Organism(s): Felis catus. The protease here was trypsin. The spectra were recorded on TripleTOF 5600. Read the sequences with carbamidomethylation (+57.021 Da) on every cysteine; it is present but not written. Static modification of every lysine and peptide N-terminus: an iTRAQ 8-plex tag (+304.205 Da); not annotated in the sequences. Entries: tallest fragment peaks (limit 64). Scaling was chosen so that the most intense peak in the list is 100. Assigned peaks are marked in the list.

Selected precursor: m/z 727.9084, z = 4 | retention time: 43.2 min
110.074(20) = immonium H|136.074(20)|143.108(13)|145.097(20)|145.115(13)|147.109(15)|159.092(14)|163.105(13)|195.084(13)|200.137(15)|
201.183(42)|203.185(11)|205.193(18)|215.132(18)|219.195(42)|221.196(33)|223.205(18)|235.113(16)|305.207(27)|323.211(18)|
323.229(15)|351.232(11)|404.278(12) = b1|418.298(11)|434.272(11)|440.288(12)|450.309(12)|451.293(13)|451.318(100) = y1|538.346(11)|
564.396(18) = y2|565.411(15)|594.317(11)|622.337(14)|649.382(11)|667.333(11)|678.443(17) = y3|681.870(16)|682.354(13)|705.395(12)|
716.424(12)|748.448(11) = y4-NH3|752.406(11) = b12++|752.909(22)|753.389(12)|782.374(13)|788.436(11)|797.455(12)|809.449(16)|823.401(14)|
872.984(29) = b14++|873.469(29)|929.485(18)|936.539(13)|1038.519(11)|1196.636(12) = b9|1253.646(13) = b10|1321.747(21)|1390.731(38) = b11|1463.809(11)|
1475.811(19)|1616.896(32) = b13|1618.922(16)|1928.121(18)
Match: VAFTGSTEVGHLIQIAAGSSNLK
Assignment confidence: 0.90
Elemental formula: C115[13C]14H214N34[15N]2O39
Monoisotopic mass: 2907.6279 Da
Error: -8.0 ppm
Matched intensity: 27%
Cleavages seen: 10 of 22
Source protein: Aldehyde dehydrogenase domain-containing protein (ALDH2, A0ABI8ADG5)
Residues: 258-280
Observed mass: 2907.604 Da
Residues whose order the peaks leave open: A2-V9, I15-S20